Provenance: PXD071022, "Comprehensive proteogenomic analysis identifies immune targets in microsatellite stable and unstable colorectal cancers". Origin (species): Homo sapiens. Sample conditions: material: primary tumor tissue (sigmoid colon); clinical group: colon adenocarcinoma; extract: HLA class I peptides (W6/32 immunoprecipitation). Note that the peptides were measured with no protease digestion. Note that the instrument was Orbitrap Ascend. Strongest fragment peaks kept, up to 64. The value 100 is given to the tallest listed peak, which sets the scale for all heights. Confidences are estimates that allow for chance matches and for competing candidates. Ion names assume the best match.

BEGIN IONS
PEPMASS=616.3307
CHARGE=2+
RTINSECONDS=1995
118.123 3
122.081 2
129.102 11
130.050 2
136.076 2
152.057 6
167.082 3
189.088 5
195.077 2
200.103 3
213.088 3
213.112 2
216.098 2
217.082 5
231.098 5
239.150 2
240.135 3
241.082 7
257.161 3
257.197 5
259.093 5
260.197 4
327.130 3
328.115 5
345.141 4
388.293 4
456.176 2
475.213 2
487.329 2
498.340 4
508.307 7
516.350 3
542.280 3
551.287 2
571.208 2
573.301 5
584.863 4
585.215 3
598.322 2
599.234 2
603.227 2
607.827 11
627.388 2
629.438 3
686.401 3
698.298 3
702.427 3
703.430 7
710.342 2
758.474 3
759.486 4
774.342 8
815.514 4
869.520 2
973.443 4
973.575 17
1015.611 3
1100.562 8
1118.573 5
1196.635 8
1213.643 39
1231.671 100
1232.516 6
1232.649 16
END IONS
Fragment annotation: 260.197 y2 +KL, 388.293 y3 +K, 516.350 y4 +Q, 629.438 y5 +I, 758.474 y6 +E, 973.575 y8 +SQ, 259.093 b2 +EE, 603.227 b5 +SQE, 1100.562 b9, 498.340 y4-H2O, 869.520 y7-NH3, 241.082 b2-H2O, 328.115 b3-H2O, 456.176 b4-H2O, 585.215 b5-H2O, 698.298 b6-H2O, 542.280 b9-NH3^2+, 231.098 a2, 607.827 p-NH3^2+, 327.130 internal-ESQ-H2O, 345.141 internal-ESQ
Best match: EESQEIQKKL
Estimated confidence: almost certain
Theoretical neutral mass: 1230.6456 Da
Bond coverage: 7 of 9
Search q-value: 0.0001
From protein: Rho-associated protein kinase 2 (ROCK2, O75116)
Position in protein: 440-449
Protein's organism: Homo sapiens
Neutral mass: 1230.647 Da